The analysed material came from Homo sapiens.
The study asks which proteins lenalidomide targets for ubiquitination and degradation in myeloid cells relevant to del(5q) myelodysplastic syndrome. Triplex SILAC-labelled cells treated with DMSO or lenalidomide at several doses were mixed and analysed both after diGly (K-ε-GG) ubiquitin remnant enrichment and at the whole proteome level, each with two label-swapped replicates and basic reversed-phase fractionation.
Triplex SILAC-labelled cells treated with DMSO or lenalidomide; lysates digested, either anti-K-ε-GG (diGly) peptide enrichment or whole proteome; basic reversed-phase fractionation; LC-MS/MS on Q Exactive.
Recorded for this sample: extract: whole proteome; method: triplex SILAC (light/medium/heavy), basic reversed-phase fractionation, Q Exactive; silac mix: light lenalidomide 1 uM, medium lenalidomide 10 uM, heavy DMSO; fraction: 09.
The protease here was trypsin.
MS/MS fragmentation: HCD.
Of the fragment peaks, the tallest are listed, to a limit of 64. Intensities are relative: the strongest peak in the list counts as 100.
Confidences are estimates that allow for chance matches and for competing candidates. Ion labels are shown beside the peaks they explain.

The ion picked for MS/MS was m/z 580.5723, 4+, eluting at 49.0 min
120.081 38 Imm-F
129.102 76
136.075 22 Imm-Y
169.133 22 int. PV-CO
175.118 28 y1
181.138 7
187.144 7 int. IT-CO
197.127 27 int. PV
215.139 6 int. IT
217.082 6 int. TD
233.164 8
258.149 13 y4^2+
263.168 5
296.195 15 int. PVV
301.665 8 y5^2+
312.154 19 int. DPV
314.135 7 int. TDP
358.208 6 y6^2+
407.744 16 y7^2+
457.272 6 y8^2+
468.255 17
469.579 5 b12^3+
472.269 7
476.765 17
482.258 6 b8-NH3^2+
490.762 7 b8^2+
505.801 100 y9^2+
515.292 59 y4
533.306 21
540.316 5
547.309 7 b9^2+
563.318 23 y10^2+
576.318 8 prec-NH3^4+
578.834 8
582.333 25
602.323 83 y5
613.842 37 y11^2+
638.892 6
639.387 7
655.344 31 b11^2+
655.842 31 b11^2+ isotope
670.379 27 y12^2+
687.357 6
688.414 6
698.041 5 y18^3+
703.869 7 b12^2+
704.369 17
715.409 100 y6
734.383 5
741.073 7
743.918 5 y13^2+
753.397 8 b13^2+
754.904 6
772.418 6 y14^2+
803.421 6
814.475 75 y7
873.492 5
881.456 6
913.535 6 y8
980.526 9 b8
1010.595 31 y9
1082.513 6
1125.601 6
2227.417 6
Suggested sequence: VKKYEQGFITDPVVLSPKDR, probability 98%
Calculated monoisotopic mass: 2318.2634 Da
Intensity explained: 76%
Bond coverage: 13 of 19
Species: Homo sapiens
Stretches of unproven order: V1-K2, K3-Q6, P17-D19